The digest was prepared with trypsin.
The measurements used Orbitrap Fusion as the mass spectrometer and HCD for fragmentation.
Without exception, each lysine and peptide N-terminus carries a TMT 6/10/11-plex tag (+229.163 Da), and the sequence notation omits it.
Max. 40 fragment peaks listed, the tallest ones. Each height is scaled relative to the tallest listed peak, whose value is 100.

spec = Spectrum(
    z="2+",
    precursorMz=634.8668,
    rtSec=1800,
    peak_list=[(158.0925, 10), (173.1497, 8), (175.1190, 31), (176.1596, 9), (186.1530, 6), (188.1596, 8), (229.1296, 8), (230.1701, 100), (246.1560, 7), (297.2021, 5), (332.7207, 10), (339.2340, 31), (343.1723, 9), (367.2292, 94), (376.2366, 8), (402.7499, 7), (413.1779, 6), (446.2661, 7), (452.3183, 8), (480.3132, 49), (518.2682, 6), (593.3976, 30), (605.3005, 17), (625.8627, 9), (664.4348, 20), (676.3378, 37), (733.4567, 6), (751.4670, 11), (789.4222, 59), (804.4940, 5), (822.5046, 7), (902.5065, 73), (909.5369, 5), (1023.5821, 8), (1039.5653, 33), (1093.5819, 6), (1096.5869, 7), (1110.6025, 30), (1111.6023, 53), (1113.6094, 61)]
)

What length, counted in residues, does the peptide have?
It contains 10 residues.

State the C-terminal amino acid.
It is arginine (R).

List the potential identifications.
HLLASASNAR
Chance of being right: 0.99
Next best: none in contention

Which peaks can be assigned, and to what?
175.1190 y1 | 246.1560 y2 | 518.2682 y5 | 605.3005 y6 | 676.3378 y7 | 789.4222 y8 | 902.5065 y9 | 367.2292 b1 | 480.3132 b2 | 593.3976 b3 | 664.4348 b4 | 751.4670 b5 | 376.2366 b5++ | 822.5046 b6 | 909.5369 b7 | 1023.5821 b8 | 158.0925 y1-NH3 | 229.1296 y2-NH3 | 343.1723 y3-NH3 | 733.4567 b5-H2O | 804.4940 b6-H2O | 402.7499 b6-H2O++ | 446.2661 b7-H2O++ | 339.2340 a1 | 452.3183 a2 | 625.8627 prec-H2O++ | 230.1701 cleaved tag

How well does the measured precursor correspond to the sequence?
Error in ppm: -0.7 (calculated m/z 634.8673).

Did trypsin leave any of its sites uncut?
No, none.

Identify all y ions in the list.
y1, y2, y5, y6, y7, y8 and y9.